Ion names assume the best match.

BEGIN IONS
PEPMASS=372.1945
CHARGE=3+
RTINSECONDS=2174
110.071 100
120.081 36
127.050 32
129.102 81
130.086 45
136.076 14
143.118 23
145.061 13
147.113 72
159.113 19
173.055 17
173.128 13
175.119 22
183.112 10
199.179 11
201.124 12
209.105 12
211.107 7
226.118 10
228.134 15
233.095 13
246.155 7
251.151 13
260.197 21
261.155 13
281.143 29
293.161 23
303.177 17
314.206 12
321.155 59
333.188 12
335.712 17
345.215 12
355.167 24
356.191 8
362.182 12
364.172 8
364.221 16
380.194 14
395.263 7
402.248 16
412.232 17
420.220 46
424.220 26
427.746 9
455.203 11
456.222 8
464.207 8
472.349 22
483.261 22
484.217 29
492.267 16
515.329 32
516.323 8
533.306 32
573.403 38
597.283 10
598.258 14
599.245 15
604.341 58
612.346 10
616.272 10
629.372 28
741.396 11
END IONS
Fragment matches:
imm(H)	110.071
y1	175.119
a2	233.095
y3	333.188
internal-ELH-H2O	362.182
internal-ELH	380.194
y4	420.220
y8++	427.746
y9-H2O++	483.261
y9++	492.267
y5	533.306
y6	604.341
y7	741.396
First choice: MELHALSTGR
Assignment confidence: 99%
Formula: C46H79N15O15S
Calculated monoisotopic mass: 1113.5601 Da
Error: +1.4 ppm
Explained intensity: 26%
Bonds covered: 8 of 9
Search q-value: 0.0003

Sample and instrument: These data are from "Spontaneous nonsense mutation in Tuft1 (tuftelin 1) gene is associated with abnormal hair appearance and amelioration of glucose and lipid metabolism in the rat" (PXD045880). The sample analysed here came from Rattus norvegicus. The sample: strain: BXH6 recombinant inbred; material: liver; genotype: wild type. For digestion, trypsin was used. Instrument: Orbitrap Exploris 480, HCD.